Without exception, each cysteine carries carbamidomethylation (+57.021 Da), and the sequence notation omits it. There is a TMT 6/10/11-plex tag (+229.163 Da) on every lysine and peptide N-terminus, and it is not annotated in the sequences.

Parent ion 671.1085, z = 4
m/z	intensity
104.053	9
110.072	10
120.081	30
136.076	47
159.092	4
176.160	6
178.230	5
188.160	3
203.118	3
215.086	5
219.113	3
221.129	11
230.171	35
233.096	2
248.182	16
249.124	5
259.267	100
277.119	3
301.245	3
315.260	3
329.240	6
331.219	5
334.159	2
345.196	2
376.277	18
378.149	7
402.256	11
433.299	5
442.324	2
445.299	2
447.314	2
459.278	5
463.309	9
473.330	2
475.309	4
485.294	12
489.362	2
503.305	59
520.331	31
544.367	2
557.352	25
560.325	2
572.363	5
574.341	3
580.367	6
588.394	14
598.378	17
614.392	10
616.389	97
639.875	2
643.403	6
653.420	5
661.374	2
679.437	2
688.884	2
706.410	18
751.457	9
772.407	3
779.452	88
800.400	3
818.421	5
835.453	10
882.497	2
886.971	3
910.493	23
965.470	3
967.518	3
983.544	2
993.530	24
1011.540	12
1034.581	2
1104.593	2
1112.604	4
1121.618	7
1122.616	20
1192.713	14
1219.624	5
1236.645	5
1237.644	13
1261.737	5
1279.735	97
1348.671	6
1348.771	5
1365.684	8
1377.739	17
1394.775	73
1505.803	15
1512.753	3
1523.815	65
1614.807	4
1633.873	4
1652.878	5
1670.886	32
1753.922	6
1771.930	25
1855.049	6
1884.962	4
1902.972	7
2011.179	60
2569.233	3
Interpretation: TATIYMTFEN[Deamidated]SKEWGSK
Reliability: very strong, 98%
PTMs: deamidation on N10 | Elemental formula: C113[13C]12H192N23[15N]3O36S | Calculated monoisotopic mass: 2680.4027 Da | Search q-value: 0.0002 | Organism: Bacillus subtilis | Precursor neutral mass: 2680.405 Da | Order taken from the database: none
Assigned peaks:
104.053  imm(M)
120.081  imm(F)
136.076  imm(Y)
159.092  imm(W)
215.086  internal-MT-H2O
221.129  internal-TF-CO
230.171  tag ion
233.096  internal-MT
249.124  internal-TF
277.119  internal-FE
331.219  b(1)
345.196  y(4)-NH3++
376.277  y(1)
402.256  b(2)
445.299  y(2)-H2O
463.309  y(2)
475.309  a(3)
485.294  b(3)-H2O
503.305  b(3)
520.331  y(3)
560.325  internal-N[Deamidated]SK
574.341  internal-SKE
588.394  a(4)
598.378  b(4)-H2O
616.389  b(4)
688.884  y(8)-H2O++
706.410  y(4)
751.457  a(5)
779.452  b(5)
818.421  y(5)-NH3
835.453  y(5)
882.497  a(6)
910.493  b(6)
983.544  a(7)
993.530  b(7)-H2O
1011.540  b(7)
1192.713  y(6)
1261.737  y(7)-H2O
1279.735  y(7)
1377.739  y(8)-NH3
1394.775  y(8)
1505.803  y(9)-H2O
1523.815  y(9)
1652.878  y(10)-H2O
1670.886  y(10)
1753.922  y(11)-H2O
1771.930  y(11)
1884.962  y(12)-H2O
1902.972  y(12)

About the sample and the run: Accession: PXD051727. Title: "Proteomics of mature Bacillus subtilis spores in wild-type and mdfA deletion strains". Species: Bacillus subtilis PY79. Sample conditions: strain: PY79; material: mature spores; extract: high pH reversed-phase peptide fraction; fraction: 6. The digesting enzyme was trypsin. Acquired on Orbitrap Fusion.